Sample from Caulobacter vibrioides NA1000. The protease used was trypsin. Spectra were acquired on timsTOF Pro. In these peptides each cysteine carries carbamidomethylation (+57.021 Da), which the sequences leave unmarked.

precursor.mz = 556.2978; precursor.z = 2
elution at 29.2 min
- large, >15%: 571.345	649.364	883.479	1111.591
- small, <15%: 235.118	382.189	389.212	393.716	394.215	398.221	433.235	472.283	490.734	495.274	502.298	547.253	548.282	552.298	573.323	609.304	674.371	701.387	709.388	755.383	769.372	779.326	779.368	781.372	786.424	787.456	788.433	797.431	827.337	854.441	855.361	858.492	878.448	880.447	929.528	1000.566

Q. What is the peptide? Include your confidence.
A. DIPHFIGGQK
Reliability: high, 99%
Alternatives: none

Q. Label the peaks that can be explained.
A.
382.189,int(PHF)
389.212,y4
393.716,y7 2+
398.221,int(HFI)
495.274,int(IPHF)
502.298,y5
649.364,y6
786.424,y7
883.479,y8
1111.591,precursor

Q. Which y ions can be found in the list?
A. y4, y5, y6, y7 and y8.

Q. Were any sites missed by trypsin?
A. No site was missed.

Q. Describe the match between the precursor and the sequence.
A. That is an error of -1.0 ppm, since the calculated m/z is 556.2984.

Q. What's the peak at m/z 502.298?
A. The annotation at m/z 502.298 is y5, which stands for the last 5 residues (IGGQK), charge 1+.